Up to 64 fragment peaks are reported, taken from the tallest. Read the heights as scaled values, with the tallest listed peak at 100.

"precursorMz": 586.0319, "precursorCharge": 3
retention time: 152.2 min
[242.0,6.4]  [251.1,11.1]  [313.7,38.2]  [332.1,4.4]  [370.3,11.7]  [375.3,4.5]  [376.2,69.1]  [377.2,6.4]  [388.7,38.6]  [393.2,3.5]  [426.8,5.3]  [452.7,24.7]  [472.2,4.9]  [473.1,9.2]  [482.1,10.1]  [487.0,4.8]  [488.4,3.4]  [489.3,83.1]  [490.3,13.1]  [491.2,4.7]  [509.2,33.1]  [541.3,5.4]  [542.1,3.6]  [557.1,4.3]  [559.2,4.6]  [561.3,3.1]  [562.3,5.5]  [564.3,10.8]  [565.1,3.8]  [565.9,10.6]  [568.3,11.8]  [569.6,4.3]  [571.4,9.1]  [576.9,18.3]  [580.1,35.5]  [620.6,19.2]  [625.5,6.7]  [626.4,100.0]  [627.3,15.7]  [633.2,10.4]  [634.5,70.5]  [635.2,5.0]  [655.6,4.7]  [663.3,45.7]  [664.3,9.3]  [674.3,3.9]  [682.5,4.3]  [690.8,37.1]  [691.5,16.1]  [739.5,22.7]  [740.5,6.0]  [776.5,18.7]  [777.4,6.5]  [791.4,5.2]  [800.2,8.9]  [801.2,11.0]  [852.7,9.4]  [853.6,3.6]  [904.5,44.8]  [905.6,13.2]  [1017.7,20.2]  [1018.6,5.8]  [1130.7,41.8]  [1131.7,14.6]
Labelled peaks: 376.2: y1, 489.3: y2, 626.4: y3, 313.7: y3²⁺, 739.5: y4, 370.3: y4²⁺, 852.7: y5, 426.8: y5²⁺, 393.2: b1, 564.3: b3, 663.3: b4, 776.5: b5, 388.7: b5²⁺, 904.5: b6, 452.7: b6²⁺, 1017.7: b7, 509.2: b7²⁺, 1130.7: b8, 565.9: b8²⁺, 634.5: b9²⁺, 690.8: b10²⁺, 625.5: b9-H2O²⁺, 580.1: p-H2O³⁺, 377.2: y1 iso1, 490.3: y2 iso1, 565.1: b3 iso1, 627.3: y3 iso1, 664.3: b4 iso1, 740.5: y4 iso1, 777.4: b5 iso1, 853.6: y5 iso1, 905.6: b6 iso1, 1018.6: b7 iso1, 1131.7: b8 iso1
Likeliest peptide: [TMT6plex]-YGNVIQLLHLK[TMT6plex]
Match probability: 99%
Modified residues: a TMT 6/10/11-plex tag on the N-terminus and a TMT 6/10/11-plex tag on K11 | Elemental formula: C77[13C]8H140N18[15N]2O19 | Calculated mass: 1755.0813 Da | Error: -4.2 ppm | Intensity explained: 80% | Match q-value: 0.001 | Source protein: Inositol 1,4,5-trisphosphate-gated calcium channel ITPR1 (ITPR1, Q14643) | Protein positions: 117-127 | Organism: Homo sapiens | Neutral mass: 1755.074 Da

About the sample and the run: Source species: Homo sapiens. enzyme=trypsin. Instrument: Orbitrap Fusion; fragmentation: CID. Fragment m/z values are accurate only to about 0.5.